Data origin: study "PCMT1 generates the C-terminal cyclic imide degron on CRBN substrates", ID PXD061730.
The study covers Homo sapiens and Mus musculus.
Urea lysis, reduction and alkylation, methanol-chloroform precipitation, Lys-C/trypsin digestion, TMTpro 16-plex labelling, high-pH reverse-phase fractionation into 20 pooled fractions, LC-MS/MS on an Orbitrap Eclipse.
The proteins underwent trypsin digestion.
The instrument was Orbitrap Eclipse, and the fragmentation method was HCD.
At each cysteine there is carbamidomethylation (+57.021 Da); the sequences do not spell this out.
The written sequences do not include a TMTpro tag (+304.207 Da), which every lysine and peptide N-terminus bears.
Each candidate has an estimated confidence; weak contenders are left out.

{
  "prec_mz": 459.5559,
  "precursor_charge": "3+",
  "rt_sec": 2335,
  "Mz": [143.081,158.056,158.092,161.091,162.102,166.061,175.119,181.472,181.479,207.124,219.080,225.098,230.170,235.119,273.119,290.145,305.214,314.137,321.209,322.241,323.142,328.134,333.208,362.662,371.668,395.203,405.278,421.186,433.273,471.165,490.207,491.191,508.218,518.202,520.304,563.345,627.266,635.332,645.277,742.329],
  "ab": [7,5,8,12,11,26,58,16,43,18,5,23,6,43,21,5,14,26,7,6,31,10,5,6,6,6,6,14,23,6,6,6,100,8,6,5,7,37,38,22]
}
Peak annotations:
ion	m/z
y1-NH3	158.092
y1	175.119
internal PH-CO	207.124
internal SM	219.080
internal HS	225.098
internal PH	235.119
y2-NH3	273.119
y2	290.145
tag ion	305.214
y5-H2O++	314.137
y5++	323.142
y6-H2O++	362.662
y6++	371.668
a1	405.278
y3	421.186
b1	433.273
internal HSMD	471.165
y4-H2O	490.207
y4-NH3	491.191
y4	508.218
b2	520.304
y5-H2O	627.266
b3	635.332
y5	645.277
y6	742.329
Call: QSDPHSMDR
Estimated probability: 99%
Modified residues: only the fixed ones
Calculated monoisotopic mass: 1375.6475 Da
Mass error: -1.2 ppm
Intensity explained: 76%
Backbone bonds with an ion: 8 of 8
From protein: Electroneutral sodium bicarbonate exchanger 1 (Slc4a8, Q8JZR6)
Organism: Mus musculus
Measured neutral mass: 1375.646 Da
Stretches of unproven order: none